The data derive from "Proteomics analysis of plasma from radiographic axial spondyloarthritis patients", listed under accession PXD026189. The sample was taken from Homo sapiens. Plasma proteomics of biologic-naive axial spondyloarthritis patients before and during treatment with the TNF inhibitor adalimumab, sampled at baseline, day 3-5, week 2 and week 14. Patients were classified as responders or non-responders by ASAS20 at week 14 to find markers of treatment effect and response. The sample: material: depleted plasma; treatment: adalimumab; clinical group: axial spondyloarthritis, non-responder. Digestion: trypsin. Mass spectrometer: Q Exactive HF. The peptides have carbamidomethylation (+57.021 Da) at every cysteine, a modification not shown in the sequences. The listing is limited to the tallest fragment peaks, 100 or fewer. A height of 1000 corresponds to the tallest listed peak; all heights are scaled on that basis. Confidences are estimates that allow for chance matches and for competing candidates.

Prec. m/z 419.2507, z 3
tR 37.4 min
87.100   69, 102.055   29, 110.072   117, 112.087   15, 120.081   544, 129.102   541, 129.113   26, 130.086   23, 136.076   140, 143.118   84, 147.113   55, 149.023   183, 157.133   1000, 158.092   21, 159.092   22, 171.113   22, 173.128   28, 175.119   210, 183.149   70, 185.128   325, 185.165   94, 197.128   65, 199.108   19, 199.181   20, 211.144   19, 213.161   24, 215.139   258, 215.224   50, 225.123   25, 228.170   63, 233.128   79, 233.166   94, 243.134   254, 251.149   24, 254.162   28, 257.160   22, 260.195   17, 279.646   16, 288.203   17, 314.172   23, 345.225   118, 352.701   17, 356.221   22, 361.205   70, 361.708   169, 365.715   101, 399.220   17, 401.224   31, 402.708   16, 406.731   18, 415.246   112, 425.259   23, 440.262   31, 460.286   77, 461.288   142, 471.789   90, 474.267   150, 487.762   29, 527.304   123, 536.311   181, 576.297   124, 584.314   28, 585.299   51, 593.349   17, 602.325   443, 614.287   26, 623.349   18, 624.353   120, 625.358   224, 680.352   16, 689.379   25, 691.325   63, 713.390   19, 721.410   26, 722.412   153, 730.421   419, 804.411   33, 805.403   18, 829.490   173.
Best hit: ALELVKQEGLR
Estimated probability: 0.99
Lower-ranked matches: none close
Elemental formula: C55H98N16O17 | Theoretical neutral mass: 1254.7296 Da | Error: +0.5 ppm | Cleavages seen: 9 of 10 | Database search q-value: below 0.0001 | Observed mass: 1254.730 Da
Annotation: 102.055 is imm. E; 112.087 is imm. R-NH3; 129.113 is imm. R; 143.118 is internal GL-CO; 157.133 is a2; 158.092 is y1-NH3; 171.113 is internal GL; 175.119 is y1; 185.128 is b2; 185.165 is internal LV-CO; 213.161 is internal LV; 215.139 is internal LE-CO; 225.123 is internal LE-H2O; 228.170 is internal VK; 243.134 is internal LE; 257.160 is internal KQ; 288.203 is y2; 314.172 is b3; 345.225 is y3; 356.221 is internal LEL; 365.715 is y6++; 406.731 is y7-NH3++; 415.246 is y7++; 471.789 is y8++; 474.267 is y4; 527.304 is y9-H2O++; 536.311 is y9++; 584.314 is y5-H2O; 585.299 is y5-NH3; 602.325 is y5; 713.390 is y6-NH3; 730.421 is y6; 829.490 is y7